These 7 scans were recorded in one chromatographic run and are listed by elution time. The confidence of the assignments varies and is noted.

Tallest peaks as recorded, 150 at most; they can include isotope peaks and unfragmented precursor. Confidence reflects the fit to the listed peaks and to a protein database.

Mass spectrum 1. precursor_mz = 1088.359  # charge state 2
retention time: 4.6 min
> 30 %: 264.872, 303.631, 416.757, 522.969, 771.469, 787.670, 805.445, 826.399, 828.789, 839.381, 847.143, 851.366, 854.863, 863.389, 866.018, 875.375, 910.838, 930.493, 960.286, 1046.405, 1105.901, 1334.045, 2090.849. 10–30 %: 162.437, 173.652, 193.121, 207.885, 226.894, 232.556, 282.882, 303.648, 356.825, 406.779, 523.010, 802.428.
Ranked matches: none found
Measured neutral mass: 2174.703 Da

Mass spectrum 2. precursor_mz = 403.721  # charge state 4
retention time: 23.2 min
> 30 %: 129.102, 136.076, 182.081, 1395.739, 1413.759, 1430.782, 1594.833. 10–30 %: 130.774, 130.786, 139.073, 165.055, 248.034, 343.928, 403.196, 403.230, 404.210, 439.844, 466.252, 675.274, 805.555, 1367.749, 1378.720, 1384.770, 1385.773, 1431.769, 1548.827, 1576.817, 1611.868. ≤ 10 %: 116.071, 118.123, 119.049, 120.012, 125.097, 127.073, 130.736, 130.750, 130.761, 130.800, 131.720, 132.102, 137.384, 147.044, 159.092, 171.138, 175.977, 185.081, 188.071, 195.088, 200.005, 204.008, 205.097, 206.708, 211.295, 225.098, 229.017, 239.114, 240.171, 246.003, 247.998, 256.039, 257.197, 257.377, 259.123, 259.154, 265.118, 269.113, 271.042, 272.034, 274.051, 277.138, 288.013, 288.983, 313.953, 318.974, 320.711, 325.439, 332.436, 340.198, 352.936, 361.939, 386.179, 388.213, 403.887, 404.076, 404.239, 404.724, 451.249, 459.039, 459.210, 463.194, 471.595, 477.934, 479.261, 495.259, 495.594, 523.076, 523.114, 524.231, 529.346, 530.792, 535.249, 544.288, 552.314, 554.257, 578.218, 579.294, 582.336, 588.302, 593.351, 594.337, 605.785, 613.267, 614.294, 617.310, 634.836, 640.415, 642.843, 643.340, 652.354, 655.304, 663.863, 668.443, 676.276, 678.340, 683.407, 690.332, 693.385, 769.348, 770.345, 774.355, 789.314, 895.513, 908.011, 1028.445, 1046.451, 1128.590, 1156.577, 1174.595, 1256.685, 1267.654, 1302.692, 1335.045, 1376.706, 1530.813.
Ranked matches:
* KKKGSKWNTRESY, 95%
Chemical formula: C71H114N22O21
From protein: Probable rRNA-processing protein EBP2 (EBNA1BP2, Q99848)
Protein's organism: Homo sapiens
Measured neutral mass: 1610.855 Da
Residues the ladder does not order: G4-S5, K6-W7, R10-E11
Ions assigned: 129.10 = b2^2, 136.08 = imm. Y, 159.09 = imm. W, 182.08 = y1, 240.17 = b2-NH3, 257.20 = b2, 269.11 = y2, 320.71 = b6-NH3^2, 495.26 = y12^3, 529.35 = b5, 554.26 = y4, 605.79 = y10-NH3^2, 614.29 = y10^2, 640.42 = b6-NH3, 655.30 = y5, 663.86 = b11-NH3^2, 678.34 = y11^2, 769.35 = y6, 770.35 = y6 iso1, 1413.76 = b12-NH3, 1430.78 = b12, 1611.87 = parent

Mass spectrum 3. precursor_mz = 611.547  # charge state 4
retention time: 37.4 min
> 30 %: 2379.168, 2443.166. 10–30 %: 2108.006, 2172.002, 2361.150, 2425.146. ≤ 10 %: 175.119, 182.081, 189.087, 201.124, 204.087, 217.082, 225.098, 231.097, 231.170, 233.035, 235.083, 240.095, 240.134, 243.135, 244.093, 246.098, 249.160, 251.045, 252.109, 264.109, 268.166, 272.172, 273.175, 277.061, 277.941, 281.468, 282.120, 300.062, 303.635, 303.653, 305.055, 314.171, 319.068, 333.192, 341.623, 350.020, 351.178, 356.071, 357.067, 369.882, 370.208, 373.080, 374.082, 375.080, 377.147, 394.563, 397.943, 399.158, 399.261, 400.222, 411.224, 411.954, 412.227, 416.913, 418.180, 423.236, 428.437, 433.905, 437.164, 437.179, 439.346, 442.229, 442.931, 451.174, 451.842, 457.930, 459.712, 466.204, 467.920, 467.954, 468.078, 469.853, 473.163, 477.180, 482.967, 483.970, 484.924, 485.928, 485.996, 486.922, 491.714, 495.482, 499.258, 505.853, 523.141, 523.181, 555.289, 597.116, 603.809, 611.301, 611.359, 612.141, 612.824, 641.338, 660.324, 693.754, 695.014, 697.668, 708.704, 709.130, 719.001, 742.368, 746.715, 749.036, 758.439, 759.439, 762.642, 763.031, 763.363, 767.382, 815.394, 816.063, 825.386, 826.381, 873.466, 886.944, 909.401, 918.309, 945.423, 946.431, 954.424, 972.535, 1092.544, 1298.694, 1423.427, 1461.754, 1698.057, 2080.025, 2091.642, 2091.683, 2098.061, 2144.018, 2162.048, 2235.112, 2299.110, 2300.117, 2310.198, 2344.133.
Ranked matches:
* GSHSM[+15.9949]RYFYTSVSRPGRGEPR, 85%
Chemical formula: C104H159N35O32S
From protein: HLA class I histocompatibility antigen, B alpha chain (HLA-B, P01889)
Protein's organism: Homo sapiens
Measured neutral mass: 2442.159 Da
Residues the ladder does not order: G1-S2, S4-Y7, T10-E19
Ions assigned: 175.12 = y1, 264.11 = b3-H2O, 272.17 = y2, 273.18 = y2 iso1, 282.12 = b3, 418.18 = b7^2, 491.71 = b8^2, 641.34 = y12-NH3^2, 1298.69 = y12, 1461.75 = y13, 2098.06 = y18-CH4SO, 2108.01 = b19-CH4SO, 2144.02 = a19, 2162.05 = y18, 2172.00 = b19, 2235.11 = y19-CH4SO, 2299.11 = y19, 2300.12 = y19 iso1, 2443.17 = parent

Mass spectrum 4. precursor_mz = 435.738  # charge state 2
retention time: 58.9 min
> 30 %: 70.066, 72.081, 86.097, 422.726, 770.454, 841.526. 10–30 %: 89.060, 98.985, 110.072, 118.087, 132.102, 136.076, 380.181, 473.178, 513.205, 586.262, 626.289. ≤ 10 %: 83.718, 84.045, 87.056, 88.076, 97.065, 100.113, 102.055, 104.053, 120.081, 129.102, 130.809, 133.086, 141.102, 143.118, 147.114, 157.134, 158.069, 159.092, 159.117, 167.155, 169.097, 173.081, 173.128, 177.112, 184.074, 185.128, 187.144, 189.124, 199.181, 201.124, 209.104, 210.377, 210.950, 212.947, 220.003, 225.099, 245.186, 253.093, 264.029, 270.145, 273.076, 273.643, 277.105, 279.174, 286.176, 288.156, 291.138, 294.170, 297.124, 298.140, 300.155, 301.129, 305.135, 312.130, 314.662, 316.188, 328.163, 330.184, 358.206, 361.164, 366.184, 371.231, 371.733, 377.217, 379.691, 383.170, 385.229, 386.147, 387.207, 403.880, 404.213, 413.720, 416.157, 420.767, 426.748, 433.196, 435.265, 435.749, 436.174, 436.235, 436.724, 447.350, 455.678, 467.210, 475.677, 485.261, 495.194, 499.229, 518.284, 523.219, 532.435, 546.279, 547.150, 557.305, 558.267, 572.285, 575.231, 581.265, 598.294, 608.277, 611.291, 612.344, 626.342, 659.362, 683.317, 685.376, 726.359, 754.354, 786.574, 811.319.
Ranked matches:
* SHSSNLIL, 35%
Measured neutral mass: 869.461 Da
Ions assigned: 86.10 = imm. L/I, 87.06 = imm. N, 110.07 = imm. H, 132.10 = y1, 225.10 = b2, 245.19 = y2, 305.14 = b6-NH3^2, 312.13 = b3, 495.19 = b5-H2O, 513.21 = b5, 598.29 = a6, 608.28 = b6-H2O, 626.29 = b6
Apparently also in the isolation window: DHYGLPAV/2 at m/z 436.22, with 118.09 = y1, 189.12 = y2, 253.09 = b2, 286.18 = y3, 416.16 = b3, 473.18 = b4, 586.26 = b5, 683.32 = b6, 754.35 = b7

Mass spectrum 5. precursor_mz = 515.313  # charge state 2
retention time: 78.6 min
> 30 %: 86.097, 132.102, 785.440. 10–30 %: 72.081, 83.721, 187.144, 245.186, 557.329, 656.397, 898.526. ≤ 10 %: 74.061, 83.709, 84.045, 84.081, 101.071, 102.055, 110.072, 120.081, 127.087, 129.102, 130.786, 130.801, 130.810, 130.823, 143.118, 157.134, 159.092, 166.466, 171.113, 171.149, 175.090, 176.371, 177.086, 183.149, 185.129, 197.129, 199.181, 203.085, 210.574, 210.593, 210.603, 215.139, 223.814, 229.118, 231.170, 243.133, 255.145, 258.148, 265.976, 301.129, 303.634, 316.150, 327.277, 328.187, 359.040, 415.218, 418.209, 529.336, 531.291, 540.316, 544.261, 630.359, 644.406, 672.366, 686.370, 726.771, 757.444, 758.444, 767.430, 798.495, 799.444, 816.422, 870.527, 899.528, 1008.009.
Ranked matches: not identified
Measured neutral mass: 1028.611 Da

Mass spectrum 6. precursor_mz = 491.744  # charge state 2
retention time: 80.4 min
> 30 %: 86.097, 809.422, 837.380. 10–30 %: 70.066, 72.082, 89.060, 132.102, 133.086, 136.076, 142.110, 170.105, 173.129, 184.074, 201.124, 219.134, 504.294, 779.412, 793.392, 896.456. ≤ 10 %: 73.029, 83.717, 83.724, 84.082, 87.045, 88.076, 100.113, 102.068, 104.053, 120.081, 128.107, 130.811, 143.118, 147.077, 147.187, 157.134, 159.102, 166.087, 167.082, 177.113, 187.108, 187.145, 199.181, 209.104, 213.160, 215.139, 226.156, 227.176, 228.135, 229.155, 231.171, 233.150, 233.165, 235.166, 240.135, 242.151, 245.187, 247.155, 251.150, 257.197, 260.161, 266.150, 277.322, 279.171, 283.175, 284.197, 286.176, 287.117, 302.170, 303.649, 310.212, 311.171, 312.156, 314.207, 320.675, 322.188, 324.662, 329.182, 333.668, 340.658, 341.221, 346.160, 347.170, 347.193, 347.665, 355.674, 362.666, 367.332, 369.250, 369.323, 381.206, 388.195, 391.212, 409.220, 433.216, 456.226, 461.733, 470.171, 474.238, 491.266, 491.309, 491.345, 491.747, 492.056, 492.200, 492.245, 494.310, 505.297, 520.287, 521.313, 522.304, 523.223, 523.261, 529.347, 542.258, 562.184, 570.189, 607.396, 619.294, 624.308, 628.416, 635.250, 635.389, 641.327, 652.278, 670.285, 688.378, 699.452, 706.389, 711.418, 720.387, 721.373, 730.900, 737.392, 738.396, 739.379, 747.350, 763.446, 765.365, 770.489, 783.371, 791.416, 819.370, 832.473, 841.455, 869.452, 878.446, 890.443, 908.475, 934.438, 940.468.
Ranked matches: no reliable match
Measured neutral mass: 981.473 Da

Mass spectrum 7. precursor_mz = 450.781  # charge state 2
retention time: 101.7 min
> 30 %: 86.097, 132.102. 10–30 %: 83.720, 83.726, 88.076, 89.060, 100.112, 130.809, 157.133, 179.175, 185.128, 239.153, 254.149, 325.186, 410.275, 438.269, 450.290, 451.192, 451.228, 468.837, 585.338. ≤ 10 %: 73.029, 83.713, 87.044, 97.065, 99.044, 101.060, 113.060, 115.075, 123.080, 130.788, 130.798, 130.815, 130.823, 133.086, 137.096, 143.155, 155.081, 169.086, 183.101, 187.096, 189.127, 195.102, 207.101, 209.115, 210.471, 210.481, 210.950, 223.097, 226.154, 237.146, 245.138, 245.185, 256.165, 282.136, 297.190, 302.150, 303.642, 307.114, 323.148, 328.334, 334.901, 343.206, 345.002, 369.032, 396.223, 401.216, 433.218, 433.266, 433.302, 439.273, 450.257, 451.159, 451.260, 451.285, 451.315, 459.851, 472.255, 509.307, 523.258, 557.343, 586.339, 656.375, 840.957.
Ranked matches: unassigned
Measured neutral mass: 899.547 Da

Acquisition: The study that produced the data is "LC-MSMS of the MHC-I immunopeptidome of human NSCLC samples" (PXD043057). The sample is from Homo sapiens. Sample details: material: lung tumor tissue; clinical group: non-small cell lung carcinoma; extract: MHC class I immunoprecipitation (W6/32), eluted peptides. These peptides were analyzed without prior protease digestion. Source instrument: orbitrap.